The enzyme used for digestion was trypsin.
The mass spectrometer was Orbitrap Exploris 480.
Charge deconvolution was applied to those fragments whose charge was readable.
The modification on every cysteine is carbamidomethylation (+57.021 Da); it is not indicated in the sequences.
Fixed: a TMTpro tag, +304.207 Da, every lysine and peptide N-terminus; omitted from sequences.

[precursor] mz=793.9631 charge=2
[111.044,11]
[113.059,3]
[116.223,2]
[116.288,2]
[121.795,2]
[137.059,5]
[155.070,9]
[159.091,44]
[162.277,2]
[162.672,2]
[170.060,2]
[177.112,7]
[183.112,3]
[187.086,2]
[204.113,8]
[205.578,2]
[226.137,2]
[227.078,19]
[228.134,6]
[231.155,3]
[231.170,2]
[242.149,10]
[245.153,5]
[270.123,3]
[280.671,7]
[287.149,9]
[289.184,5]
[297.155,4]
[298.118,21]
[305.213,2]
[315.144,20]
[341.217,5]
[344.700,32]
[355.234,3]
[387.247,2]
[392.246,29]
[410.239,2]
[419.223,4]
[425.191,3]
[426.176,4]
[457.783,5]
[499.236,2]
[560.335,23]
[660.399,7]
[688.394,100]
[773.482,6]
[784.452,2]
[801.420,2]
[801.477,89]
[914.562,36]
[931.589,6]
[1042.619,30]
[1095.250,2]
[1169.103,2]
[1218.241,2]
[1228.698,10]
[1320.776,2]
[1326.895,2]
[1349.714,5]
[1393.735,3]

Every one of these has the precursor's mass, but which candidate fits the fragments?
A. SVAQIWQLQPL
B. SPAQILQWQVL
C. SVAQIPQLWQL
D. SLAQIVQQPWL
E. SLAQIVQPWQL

Candidate B.

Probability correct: 99%
Peak identities: 159.09 = imm(W), 228.13 = int(QV), 231.17 = y2, 242.15 = int(QI), 287.15 = int(QW-28), 297.16 = int(PAQ), 305.21 = whole tag, 315.14 = int(QW), 341.22 = y3-18, 355.23 = int(QIL), 392.25 = b1, 410.24 = int(PAQI), 560.34 = b3, 660.40 = a4, 688.39 = b4, 773.48 = a5, 784.45 = b5-17, 801.48 = b5, 914.56 = b6, 1042.62 = b7, 1228.70 = b8